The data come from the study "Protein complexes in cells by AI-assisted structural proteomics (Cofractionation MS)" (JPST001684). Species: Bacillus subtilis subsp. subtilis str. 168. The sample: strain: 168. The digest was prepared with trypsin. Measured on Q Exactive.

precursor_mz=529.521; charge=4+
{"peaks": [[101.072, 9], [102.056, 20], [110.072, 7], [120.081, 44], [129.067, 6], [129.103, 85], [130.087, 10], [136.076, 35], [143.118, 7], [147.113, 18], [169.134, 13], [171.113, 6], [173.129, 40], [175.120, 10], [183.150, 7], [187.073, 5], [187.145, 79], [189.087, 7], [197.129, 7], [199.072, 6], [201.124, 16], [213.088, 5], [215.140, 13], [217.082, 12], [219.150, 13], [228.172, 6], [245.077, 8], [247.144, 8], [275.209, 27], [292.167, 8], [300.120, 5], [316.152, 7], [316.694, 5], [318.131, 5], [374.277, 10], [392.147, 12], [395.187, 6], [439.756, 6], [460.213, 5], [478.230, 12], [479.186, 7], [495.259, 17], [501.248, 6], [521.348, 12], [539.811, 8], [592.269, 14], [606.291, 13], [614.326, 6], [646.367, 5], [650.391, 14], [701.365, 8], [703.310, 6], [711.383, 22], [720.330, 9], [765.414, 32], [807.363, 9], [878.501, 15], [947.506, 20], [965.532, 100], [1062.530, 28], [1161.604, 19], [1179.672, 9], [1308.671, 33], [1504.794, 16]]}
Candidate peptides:
1) KYGEQNSETISLDEFVKK (0.99)
Mods: none
Calculated mass: 2114.0532 Da
Cleavages seen: 15 of 17
Species: Bacillus subtilis
Neutral mass: 2114.055 Da
Peak labels: 101.07 -> Imm-Q; 102.06 -> Imm-E; 120.08 -> Imm-F; 129.10 -> y_1-H2O; 130.09 -> y_1-NH3; 136.08 -> Imm-Y; 147.11 -> y_1; 173.13 -> int IS-CO; 187.07 -> int GE; 187.15 -> int TI-CO; 189.09 -> int SE-CO; 197.13 -> int TI-H2O; 199.07 -> int SE-H2O; 201.12 -> int IS; 215.14 -> int TI; 217.08 -> int SE; 219.15 -> int FV-CO; 228.17 -> int VK; 245.08 -> int DE; 247.14 -> int FV; 275.21 -> y_2; 292.17 -> b_2; 300.12 -> int SET-H2O; 316.15 -> int SLD; 316.69 -> y_5-H2O 2+; 318.13 -> int SET; 374.28 -> y_3; 392.15 -> int DEF; 395.19 -> b_7-H2O 2+; 439.76 -> y_7 2+; 460.21 -> b_4-H2O; 478.23 -> b_4; 521.35 -> y_4; 539.81 -> y_9 2+; 606.29 -> b_5; 650.39 -> y_5; 703.31 -> b_6-NH3; 720.33 -> b_6; 765.41 -> y_6; 807.36 -> b_7; 878.50 -> y_7; 965.53 -> y_8; 1179.67 -> y_10